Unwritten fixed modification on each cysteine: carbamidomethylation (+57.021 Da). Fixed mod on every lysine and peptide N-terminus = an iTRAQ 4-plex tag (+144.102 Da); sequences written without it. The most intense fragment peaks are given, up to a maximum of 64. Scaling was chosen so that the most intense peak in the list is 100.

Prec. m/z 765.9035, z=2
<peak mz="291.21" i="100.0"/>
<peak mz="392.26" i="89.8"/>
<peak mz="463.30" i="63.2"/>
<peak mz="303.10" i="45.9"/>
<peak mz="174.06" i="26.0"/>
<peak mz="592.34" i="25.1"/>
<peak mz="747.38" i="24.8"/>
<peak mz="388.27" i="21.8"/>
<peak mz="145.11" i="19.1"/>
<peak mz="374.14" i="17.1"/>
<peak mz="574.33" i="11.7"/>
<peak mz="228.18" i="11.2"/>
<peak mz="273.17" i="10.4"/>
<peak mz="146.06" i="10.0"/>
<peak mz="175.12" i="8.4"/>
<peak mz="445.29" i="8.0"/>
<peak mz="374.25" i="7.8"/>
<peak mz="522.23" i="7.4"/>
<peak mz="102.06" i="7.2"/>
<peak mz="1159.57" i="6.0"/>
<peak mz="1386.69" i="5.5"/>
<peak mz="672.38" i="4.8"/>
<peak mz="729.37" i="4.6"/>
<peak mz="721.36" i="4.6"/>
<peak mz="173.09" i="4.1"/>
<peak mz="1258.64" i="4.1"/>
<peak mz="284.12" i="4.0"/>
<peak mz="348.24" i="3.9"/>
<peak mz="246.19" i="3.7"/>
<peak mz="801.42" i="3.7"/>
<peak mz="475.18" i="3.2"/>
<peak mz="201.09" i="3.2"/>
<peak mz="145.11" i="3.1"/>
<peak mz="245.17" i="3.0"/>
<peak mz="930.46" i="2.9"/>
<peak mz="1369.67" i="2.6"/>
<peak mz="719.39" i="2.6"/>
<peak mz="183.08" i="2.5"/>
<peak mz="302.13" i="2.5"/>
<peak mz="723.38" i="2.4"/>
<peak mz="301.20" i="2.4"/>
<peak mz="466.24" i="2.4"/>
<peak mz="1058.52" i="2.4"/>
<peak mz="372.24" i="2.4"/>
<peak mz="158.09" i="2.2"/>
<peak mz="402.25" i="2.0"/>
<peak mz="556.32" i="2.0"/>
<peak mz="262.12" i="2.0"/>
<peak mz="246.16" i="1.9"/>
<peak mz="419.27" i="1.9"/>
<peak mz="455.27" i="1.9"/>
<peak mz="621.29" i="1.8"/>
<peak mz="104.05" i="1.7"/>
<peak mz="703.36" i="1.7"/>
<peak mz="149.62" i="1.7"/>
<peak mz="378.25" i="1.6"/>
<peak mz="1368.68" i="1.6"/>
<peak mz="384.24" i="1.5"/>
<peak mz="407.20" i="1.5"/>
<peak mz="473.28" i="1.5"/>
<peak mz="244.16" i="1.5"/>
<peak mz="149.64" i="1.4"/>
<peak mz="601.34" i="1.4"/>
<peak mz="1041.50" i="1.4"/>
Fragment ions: 175.12 is y1 | 246.16 is y2 | 672.38 is y6 | 801.42 is y7 | 930.46 is y8 | 1058.52 is y9 | 1159.57 is y10 | 1258.64 is y11 | 273.17 is b1 | 372.24 is b2 | 473.28 is b3 | 601.34 is b4 | 158.09 is y1-NH3 | 1041.50 is y9-NH3 | 455.27 is b3-H2O | 245.17 is a1 | 445.29 is a3 | 102.06 is Imm-E | 145.11 is cleaved tag
Match: QVTQEEGQQLAR (0.90)
Modified residues: only the fixed ones; Chemical formula: C60[13C]3H107N20[15N]O23; Monoisotopic mass: 1529.7920 Da; Bond coverage: 8 of 11; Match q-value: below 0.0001; Protein: Ras-related protein R-Ras2 (Rras2, P62071); Protein's organism: Mus musculus; Neutral mass: 1529.792 Da; Order not fixed by the main ion series: G7-L10

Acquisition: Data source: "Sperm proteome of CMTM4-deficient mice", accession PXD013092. Organism of origin: Mus musculus. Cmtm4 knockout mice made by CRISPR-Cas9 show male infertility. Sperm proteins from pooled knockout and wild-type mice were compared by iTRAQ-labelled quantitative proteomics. The sample: material: sperm; itraq mix: Cmtm4 knockout and wild type. Proteins were subjected to digestion with trypsin. Spectra were acquired on Q Exactive.